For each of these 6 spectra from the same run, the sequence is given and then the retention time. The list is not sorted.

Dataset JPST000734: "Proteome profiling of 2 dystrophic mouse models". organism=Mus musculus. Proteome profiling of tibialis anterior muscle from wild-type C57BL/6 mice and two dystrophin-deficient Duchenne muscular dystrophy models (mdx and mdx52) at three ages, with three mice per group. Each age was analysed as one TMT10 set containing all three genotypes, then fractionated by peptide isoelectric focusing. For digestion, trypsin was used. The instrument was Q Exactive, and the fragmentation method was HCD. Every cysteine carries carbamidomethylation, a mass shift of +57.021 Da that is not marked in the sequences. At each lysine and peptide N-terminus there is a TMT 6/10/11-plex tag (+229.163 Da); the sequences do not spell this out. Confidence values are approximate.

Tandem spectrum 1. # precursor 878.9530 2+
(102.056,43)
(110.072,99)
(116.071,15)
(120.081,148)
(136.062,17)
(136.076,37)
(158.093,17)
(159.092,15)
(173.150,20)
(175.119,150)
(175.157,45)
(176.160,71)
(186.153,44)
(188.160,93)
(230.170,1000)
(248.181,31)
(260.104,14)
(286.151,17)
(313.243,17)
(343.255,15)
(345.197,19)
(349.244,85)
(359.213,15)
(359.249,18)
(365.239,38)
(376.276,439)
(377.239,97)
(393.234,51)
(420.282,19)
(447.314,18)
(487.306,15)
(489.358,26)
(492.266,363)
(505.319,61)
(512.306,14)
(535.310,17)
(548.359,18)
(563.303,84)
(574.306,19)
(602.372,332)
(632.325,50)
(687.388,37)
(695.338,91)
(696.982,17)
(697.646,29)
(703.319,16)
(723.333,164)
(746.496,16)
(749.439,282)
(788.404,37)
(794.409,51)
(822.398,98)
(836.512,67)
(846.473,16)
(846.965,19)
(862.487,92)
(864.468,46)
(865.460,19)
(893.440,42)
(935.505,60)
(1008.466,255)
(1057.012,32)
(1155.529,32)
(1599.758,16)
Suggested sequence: FDACVADFPEK [almost certain]
Fragment annotation: [(230.170, "cleaved tag"), (376.276, "y1"), (492.266, "b2"), (602.372, "y3"), (749.439, "y4"), (1008.466, "b7"), (723.333, "b4"), (120.081, "imm. F"), (822.398, "b5"), (377.239, "b1"), (695.338, "a4"), (349.244, "a1"), (563.303, "b3"), (505.319, "y2"), (935.505, "y6"), (794.409, "a5"), (864.468, "y5"), (102.056, "imm. E"), (893.440, "b6"), (1155.529, "b8"), (359.249, "y1-NH3"), (535.310, "a3"), (487.306, "y2-H2O")]
Elution time: 51.7 minutes

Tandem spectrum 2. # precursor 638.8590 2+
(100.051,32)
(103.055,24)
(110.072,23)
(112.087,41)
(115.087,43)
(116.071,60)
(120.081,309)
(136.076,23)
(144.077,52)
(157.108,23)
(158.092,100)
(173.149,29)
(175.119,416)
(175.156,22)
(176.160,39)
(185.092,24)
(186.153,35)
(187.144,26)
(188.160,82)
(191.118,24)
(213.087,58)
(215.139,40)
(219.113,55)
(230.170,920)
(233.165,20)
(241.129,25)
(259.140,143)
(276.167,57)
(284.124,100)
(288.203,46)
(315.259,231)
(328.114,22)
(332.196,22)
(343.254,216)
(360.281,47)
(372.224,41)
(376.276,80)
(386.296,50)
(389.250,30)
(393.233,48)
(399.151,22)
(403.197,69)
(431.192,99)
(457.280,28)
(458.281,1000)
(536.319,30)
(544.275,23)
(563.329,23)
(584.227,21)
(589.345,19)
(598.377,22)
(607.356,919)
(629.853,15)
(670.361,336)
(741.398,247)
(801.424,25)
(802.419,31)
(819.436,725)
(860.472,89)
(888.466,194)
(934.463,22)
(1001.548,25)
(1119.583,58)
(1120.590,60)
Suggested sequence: IDPDAFITR [almost certain]
Fragment annotation: [(458.281, "b2"), (230.170, "cleaved tag"), (607.356, "y5"), (819.436, "y7"), (175.119, "y1"), (670.361, "b4"), (120.081, "imm. F"), (741.398, "b5"), (315.259, "a1"), (343.254, "b1"), (888.466, "b6"), (259.140, "y2-NH3"), (284.124, "internal PDA"), (158.092, "y1-NH3"), (431.192, "internal PDAF"), (860.472, "a6"), (213.087, "internal DP"), (276.167, "y2"), (219.113, "internal AF"), (112.087, "imm. R-NH3"), (372.224, "y3-NH3"), (215.139, "internal IT"), (536.319, "y4"), (389.250, "y3"), (187.144, "internal IT-CO"), (1001.548, "b7"), (801.424, "y7-H2O"), (185.092, "internal DP-CO"), (191.118, "internal AF-CO"), (544.275, "internal PDAFI"), (157.108, "y1-H2O"), (934.463, "y8"), (328.114, "internal DPD"), (399.151, "internal DPDA"), (332.196, "internal AFI"), (589.345, "y5-H2O"), (629.853, "p-H2O++")]
Elution time: 52.2 minutes

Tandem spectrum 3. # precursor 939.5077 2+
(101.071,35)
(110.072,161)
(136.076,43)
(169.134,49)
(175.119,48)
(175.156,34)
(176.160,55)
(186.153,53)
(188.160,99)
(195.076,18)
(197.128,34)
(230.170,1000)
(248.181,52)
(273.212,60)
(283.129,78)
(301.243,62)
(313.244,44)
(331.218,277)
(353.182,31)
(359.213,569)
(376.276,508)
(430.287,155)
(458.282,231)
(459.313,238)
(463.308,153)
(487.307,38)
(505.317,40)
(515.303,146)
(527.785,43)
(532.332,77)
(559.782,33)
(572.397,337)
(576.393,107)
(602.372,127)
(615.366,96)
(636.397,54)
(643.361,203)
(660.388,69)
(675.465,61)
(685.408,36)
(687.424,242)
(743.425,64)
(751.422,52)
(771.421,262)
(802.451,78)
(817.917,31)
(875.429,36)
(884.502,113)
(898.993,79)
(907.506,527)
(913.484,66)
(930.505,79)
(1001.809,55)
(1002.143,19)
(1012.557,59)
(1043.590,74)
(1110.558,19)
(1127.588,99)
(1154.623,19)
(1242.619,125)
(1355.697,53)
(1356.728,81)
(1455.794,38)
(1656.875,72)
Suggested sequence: EVGQQLQDDLM(ox)K [almost certain]
Fragment annotation: [(230.170, "cleaved tag"), (359.213, "b1"), (907.506, "p-CH4SO++"), (376.276, "y1"), (572.397, "y3-CH4SO"), (331.218, "a1"), (771.421, "b5"), (687.424, "y4-CH4SO"), (459.313, "y2-CH4SO"), (458.282, "b2"), (643.361, "b4"), (430.287, "a2"), (515.303, "b3"), (1242.619, "b9"), (884.502, "b6"), (1127.588, "b8"), (615.366, "a4"), (1356.728, "y10-CH4SO"), (930.505, "p-H2O++"), (802.451, "y5-CH4SO"), (1043.590, "y7-CH4SO"), (743.425, "a5"), (1012.557, "b7"), (636.397, "y3"), (1355.697, "b10"), (751.422, "y4"), (1455.794, "y11-CH4SO"), (487.307, "a3"), (101.071, "imm. Q"), (1110.558, "b8-NH3")]
Elution time: 44.6 minutes

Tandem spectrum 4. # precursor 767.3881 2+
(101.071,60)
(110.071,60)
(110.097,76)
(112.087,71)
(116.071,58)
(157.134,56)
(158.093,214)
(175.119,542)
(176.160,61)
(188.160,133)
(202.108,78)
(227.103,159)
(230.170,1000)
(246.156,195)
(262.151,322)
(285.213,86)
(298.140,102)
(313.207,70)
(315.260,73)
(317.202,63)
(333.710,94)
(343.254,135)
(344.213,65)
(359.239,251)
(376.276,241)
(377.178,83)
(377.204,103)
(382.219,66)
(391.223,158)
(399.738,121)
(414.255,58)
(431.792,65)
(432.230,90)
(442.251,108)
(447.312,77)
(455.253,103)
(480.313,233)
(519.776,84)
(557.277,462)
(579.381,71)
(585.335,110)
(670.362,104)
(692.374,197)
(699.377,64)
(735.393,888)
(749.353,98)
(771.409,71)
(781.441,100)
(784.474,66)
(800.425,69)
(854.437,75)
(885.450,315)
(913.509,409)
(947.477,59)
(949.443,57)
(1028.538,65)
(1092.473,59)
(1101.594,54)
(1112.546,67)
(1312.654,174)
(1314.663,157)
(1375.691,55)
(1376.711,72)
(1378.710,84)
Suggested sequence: M(ox)EDLTNPEAIR [highly likely]
Fragment annotation: [(230.170, "cleaved tag"), (735.393, "p-CH4SO++"), (175.119, "y1"), (557.277, "b3-CH4SO"), (913.509, "y8"), (885.450, "b6-CH4SO"), (359.239, "y3"), (158.093, "y1-NH3"), (585.335, "y5"), (442.251, "b2-CH4SO"), (670.362, "b4-CH4SO"), (377.204, "b1"), (112.087, "imm. R-NH3"), (771.409, "b5-CH4SO"), (800.425, "y7"), (1028.538, "y9"), (699.377, "y6"), (949.443, "b6")]
Elution time: 37.1 minutes

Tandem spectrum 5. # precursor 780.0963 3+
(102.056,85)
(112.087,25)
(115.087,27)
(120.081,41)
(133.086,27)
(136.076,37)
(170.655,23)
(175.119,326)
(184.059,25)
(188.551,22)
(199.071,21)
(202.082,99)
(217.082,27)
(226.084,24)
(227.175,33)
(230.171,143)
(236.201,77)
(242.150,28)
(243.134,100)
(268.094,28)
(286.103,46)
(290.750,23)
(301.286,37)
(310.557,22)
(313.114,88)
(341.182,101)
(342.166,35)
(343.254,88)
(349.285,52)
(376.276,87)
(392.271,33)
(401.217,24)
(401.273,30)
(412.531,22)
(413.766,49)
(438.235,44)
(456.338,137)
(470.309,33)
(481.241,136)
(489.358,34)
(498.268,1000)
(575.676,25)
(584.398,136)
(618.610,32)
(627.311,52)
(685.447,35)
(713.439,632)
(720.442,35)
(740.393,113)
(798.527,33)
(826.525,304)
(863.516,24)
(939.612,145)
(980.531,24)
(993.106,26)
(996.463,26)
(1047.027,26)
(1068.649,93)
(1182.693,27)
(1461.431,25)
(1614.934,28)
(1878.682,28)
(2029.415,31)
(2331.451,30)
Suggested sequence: LLQEILENSESLLEPPER [almost certain]
Fragment annotation: [(498.268, "y4"), (713.439, "b4"), (175.119, "y1"), (826.525, "b5"), (939.612, "b6"), (230.171, "cleaved tag"), (456.338, "b2"), (481.241, "y4-NH3"), (584.398, "b3"), (740.393, "y6"), (243.134, "internal EI"), (202.082, "internal NS"), (1068.649, "b7"), (343.254, "b1"), (102.056, "imm. E"), (627.311, "y5"), (685.447, "a4"), (227.175, "internal IL"), (798.527, "a5"), (242.150, "internal LQ"), (217.082, "internal SE"), (1182.693, "b8"), (112.087, "imm. R-NH3"), (401.217, "y3"), (199.071, "internal SE-H2O")]
Elution time: 61.6 minutes

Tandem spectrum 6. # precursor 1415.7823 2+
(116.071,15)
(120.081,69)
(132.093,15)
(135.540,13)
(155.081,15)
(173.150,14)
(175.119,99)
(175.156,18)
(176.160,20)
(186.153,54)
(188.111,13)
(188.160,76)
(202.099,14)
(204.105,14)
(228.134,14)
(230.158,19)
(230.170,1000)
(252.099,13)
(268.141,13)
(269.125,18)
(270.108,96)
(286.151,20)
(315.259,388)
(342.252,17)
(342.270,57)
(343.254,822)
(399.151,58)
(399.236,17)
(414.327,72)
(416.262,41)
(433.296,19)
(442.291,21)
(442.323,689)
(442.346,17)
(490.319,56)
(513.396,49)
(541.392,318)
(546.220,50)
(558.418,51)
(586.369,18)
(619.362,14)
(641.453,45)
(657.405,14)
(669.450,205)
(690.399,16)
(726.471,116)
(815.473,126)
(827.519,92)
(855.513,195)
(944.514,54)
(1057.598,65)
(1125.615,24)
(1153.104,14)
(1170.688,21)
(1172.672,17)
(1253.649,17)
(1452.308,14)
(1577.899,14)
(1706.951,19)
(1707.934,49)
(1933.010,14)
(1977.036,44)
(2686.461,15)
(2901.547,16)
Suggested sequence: IVVQGEPGDEFFIILEGTAAVLQR [almost certain]
Fragment annotation: [(230.170, "cleaved tag"), (343.254, "b1"), (442.323, "b2"), (315.259, "a1"), (541.392, "b3"), (669.450, "b4"), (855.513, "b6"), (815.473, "y8"), (726.471, "b5"), (175.119, "y1"), (270.108, "internal PGD"), (827.519, "a6"), (414.327, "a2"), (120.081, "imm. F"), (1057.598, "y10"), (399.151, "internal EPGD"), (944.514, "y9"), (546.220, "internal PGDEF"), (513.396, "a3"), (641.453, "a4"), (416.262, "y3"), (1170.688, "y11"), (286.151, "y2-NH3"), (1706.951, "y15"), (586.369, "y5"), (1253.649, "b10"), (399.236, "y3-NH3"), (155.081, "internal PG"), (228.134, "internal VQ"), (1577.899, "y14"), (657.405, "y6")]
Elution time: 61.6 minutes